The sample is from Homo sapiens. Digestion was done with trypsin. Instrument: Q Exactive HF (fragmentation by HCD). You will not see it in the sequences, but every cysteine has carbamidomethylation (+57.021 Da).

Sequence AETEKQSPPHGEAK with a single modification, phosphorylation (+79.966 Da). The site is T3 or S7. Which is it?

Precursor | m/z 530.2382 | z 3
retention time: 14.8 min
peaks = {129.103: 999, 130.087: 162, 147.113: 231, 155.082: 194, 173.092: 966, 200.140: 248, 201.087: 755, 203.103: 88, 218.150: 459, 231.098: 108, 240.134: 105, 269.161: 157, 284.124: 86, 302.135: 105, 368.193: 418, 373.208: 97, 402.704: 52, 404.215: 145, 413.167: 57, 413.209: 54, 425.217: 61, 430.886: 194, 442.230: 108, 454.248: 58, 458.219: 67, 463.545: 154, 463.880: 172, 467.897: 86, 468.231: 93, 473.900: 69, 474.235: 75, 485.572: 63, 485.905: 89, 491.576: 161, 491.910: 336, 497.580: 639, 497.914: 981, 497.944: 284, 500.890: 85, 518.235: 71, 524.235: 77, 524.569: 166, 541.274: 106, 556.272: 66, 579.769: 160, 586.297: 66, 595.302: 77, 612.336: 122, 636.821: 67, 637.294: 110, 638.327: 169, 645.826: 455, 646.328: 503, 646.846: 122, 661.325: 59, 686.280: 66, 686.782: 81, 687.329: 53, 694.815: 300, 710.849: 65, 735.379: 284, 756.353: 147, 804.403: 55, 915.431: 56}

The modification sits at S7, so the peptide is AETEKQS[Phospho]PPHGEAK. It is S7, and not T3, that fits b3 at 302.135, y10^2 at 579.769 and b6 at 687.329.

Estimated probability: 0.99
Peak labels:
mz,ion
147.11,y1
218.15,y2
404.22,y4
541.27,y5
638.33,y6
735.38,y7
368.19,y7^2
579.77,y10^2
694.82,y12^2
463.55,y12^3
201.09,b2
302.14,b3
687.33,b6
686.28,b12^2
129.10,y1-18
130.09,y1-17
200.14,y2-18
804.40,y8-98
402.70,y8-98^2
595.30,y11-98^2
645.83,y12-98^2
284.12,b3-18
413.17,b4-18
756.35,b7-98
637.29,b12-98^2
173.09,a2
497.58,prec-98^3
524.24,prec-18^3
203.10,int ET-28
231.10,int ET
518.24,int PPHGE
463.88,y12^3 13C
497.91,prec-98^3 13C
646.33,y12-98^2 13C
686.78,b12^2 13C